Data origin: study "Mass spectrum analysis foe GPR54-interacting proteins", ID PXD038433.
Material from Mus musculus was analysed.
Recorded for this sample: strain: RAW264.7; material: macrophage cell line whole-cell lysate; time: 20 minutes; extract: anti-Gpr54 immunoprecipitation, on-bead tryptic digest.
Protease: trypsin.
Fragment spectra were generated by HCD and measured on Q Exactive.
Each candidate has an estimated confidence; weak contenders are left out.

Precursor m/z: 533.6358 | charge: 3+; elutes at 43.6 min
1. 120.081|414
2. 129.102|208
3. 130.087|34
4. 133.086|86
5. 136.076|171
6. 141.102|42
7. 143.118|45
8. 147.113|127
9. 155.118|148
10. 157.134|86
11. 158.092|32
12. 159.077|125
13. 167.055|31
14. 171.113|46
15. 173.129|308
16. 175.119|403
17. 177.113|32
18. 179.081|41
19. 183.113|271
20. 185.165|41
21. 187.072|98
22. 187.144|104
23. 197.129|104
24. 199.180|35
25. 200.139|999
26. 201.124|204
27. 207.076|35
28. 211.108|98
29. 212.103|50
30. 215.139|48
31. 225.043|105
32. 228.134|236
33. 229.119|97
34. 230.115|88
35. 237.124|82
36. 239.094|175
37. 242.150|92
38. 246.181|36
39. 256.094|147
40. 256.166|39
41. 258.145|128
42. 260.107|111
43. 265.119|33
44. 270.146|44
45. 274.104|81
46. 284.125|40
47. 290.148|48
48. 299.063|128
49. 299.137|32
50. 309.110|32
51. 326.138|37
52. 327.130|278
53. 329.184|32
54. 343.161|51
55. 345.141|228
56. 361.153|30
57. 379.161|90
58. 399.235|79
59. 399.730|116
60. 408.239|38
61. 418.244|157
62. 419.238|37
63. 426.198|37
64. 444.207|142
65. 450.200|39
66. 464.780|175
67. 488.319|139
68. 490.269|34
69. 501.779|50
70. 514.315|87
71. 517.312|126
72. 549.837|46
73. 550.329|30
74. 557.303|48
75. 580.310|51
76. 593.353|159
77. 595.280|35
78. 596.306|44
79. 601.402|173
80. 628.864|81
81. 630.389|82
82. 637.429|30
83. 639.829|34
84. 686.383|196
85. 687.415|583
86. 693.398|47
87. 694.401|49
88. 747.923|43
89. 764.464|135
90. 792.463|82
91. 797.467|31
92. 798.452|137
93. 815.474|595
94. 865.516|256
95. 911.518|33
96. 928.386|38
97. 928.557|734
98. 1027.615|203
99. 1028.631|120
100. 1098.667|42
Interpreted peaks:
internal AV-CO	143.118
y1-NH3	158.092
internal AS	159.077
internal AV	171.113
y1	175.119
internal DA	187.072
a2	200.139
internal LD-CO	201.124
b2-NH3	211.108
internal ASA-H2O	212.103
b2	228.134
internal LD	229.119
internal ASA	230.115
internal IQ	242.150
internal DAS-H2O	256.094
internal SAV	258.145
internal DAS	274.104
y2	290.148
b3-NH3	326.138
internal ASAV	329.184
b3	343.161
internal DASA	345.141
y7-H2O^2	399.235
y7-NH3^2	399.730
y7^2	408.239
y3	418.244
y8^2	464.780
y9^2	514.315
y4	517.312
y10^2	549.837
y11^2	593.353
y12^2	628.864
y5	630.389
y13^2	686.383
y6	687.415
y7-H2O	797.467
y7-NH3	798.452
y7	815.474
y8-NH3	911.518
y8	928.557
y9	1027.615
y10	1098.667
Possible identities:
  NLDASAVIQGLVKDR 99%
Chemical formula: C68H119N21O23; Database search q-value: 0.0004; Protein: WD repeat-containing protein 75 (Wdr75, Q3U821)